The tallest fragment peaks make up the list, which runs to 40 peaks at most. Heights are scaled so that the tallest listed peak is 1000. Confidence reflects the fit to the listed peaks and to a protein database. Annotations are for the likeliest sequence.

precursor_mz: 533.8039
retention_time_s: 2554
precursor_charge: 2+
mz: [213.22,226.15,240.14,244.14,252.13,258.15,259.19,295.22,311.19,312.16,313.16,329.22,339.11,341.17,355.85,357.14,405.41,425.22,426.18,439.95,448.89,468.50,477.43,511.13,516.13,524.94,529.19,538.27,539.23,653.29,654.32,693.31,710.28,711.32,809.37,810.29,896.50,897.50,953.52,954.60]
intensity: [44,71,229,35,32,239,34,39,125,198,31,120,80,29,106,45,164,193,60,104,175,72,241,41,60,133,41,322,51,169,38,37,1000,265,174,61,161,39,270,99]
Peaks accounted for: 312.16 y2, 425.22 y3, 538.27 y4, 653.29 y5, 710.28 y6, 355.85 y6++, 809.37 y7, 405.41 y7++, 896.50 y8, 448.89 y8++, 953.52 y9, 477.43 y9++, 258.15 b3, 357.14 b4, 529.19 b6, 295.22 y2-NH3, 693.31 y6-NH3, 439.95 y8-H2O++, 240.14 b3-H2O, 339.11 b4-H2O, 511.13 b6-H2O, 329.22 a4, 524.94 p-H2O++, 426.18 y3 M+1, 539.23 y4 M+1, 654.32 y5 M+1, 711.32 y6 M+1, 810.29 y7 M+1, 897.50 y8 M+1, 954.60 y9 M+1
Peptide call: LGSVGDIIHR (99%)
Calculated mass: 1065.5931 Da
Mass error: +0.1 ppm
Matched intensity: 90%
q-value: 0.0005
From protein: ATP-dependent 6-phosphofructokinase (pfkA, O34529)
Residues: 54-63
Precursor neutral mass: 1065.593 Da

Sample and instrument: Material from Bacillus subtilis subsp. subtilis NCIB 3610 = ATCC 6051 = DSM 10 was analysed. Sample details: strain: NCIB 3610; material: pellicle biofilm cells; time: 32 h. Digested with trypsin. Fragmentation | HCD. MS2 resolution: low (0.5 m/z tolerance).